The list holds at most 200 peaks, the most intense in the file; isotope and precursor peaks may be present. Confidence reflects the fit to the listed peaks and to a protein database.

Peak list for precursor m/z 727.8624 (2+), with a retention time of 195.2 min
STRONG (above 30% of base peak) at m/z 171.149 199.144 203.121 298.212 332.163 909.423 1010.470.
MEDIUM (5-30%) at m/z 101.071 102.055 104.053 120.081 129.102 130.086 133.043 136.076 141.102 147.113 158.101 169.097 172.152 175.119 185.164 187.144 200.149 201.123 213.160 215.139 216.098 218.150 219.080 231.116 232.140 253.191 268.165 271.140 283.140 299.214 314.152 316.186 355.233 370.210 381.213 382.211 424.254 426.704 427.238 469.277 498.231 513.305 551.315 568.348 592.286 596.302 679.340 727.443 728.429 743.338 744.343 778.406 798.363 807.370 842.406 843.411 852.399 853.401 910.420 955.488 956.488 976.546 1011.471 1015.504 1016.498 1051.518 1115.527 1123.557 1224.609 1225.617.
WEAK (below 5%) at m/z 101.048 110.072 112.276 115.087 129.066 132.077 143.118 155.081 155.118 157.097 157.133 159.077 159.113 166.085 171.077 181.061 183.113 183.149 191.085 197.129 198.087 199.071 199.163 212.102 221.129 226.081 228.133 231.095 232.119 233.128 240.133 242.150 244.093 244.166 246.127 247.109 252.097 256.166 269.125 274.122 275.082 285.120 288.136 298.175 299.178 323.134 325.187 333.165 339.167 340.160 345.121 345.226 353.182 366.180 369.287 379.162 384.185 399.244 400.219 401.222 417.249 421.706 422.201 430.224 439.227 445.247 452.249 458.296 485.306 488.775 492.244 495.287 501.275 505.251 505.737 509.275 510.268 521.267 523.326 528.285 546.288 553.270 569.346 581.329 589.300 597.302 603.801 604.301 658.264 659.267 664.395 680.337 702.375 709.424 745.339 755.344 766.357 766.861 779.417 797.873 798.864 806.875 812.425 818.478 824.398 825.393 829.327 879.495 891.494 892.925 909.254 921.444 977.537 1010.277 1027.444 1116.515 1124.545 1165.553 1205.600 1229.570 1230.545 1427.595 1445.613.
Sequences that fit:
  MVTLTGPYSC(cam)IGR [99%]
Calculated monoisotopic mass: 1453.7058 Da
Precursor mass error: +3.1 ppm
Share of listed intensity explained: 30%
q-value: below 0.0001
From protein: Superoxide dismutase [Cu-Zn] (TRIADDRAFT_38351, B3S9R7)
Location: 103-115
Order not shown by the fragments: M1-V2
Assigned peaks: 104.053 -> immonium M | 133.043 -> immonium C(cam) | 136.076 -> immonium Y | 175.119 -> y1 | 203.121 -> a2 | 231.116 -> b2 | 232.119 -> b2 M+1 | 232.140 -> y2 | 298.175 -> int TLT-H2O | 299.178 -> int TLT-H2O M+1 | 314.152 -> b3-H2O | 316.186 -> int TLT | 332.163 -> b3 | 333.165 -> b3 M+1 | 345.226 -> y3 | 417.249 -> a4 | 426.704 -> y7++ | 427.238 -> b4-H2O | 445.247 -> b4 | 505.251 -> y4 | 505.737 -> y9++ | 528.285 -> b5-H2O | 546.288 -> b5 | 553.270 -> y10-H2O++ | 592.286 -> y5 | 603.801 -> y11-H2O++ | 604.301 -> y11-H2O++ M+1 | 755.344 -> y6 | 852.399 -> y7 | 853.401 -> y7 M+1 | 909.423 -> y8 | 910.420 -> y8 M+1 | 1010.470 -> y9 | 1011.471 -> y9 M+1 | 1123.557 -> y10 | 1224.609 -> y11 | 1225.617 -> y11 M+1
Another precursor seems to contribute: VVVVGNPANTNC(cam)LVM(ox)SQYAK/3 at m/z 727.37, with 147.113 -> y1 | 199.144 -> b2 | 218.150 -> y2 | 298.212 -> b3 | 381.213 -> y3 | 568.348 -> b6 | 596.302 -> y5 | 743.338 -> y6 | 842.406 -> y7 | 955.488 -> y8 | 1115.527 -> y9 | 1229.570 -> y10

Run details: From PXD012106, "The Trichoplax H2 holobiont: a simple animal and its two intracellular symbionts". The sample was obtained from Trichoplax sp. H2. Conditions of this sample: material: whole animals. The digesting enzyme was trypsin. Precursors were fragmented using HCD; instrument: Q Exactive.